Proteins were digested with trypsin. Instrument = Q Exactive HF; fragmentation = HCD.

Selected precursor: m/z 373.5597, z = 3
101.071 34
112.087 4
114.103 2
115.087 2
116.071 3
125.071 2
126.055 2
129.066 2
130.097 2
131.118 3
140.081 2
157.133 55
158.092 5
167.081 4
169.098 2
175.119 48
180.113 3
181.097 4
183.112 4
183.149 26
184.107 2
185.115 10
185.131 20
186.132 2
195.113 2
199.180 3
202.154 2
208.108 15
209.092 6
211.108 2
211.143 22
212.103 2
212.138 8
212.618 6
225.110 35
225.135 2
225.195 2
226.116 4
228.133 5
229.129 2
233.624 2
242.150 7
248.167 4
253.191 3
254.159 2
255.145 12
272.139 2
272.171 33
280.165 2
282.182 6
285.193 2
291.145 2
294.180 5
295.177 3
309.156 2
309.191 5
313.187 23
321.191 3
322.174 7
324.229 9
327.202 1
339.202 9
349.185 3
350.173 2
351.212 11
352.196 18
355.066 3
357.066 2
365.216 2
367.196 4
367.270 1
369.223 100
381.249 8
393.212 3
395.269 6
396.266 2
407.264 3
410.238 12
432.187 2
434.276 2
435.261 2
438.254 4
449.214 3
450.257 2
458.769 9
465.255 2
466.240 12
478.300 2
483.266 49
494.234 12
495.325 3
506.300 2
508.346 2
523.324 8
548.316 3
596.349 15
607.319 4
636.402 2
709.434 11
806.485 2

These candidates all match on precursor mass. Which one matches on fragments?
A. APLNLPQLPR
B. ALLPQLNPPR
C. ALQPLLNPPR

Option C. Matching the b and y ions to the spectrum gives 4 for A, 10 for B and 12 for C.

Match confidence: 0.99
Peaks accounted for:
- 101.071: immonium Q
- 112.087: immonium R-NH3
- 157.133: a2
- 158.092: y1-NH3
- 175.119: y1
- 183.149: internal-PL-CO
- 184.107: internal-NP-CO
- 185.115: y3^2
- 195.113: internal-PP
- 211.143: internal-PL
- 212.103: internal-NP
- 226.116: internal-QP
- 228.133: internal-LN
- 233.624: y4-NH3^2
- 242.150: internal-LQ
- 254.159: y2-H2O
- 255.145: y2-NH3
- 272.171: y2
- 285.193: a3
- 295.177: b3-H2O
- 309.156: internal-NPP
- 313.187: b3
- 324.229: internal-PLL
- 339.202: internal-LQP
- 351.212: y3-H2O
- 352.196: y3-NH3
- 369.223: y3
- 393.212: b4-NH3
- 410.238: b4
- 465.255: y4-H2O
- 466.240: y4-NH3
- 483.266: y4
- 495.325: a5
- 506.300: b5-NH3
- 523.324: b5
- 596.349: y5
- 636.402: b6
- 709.434: y6
- 806.485: y7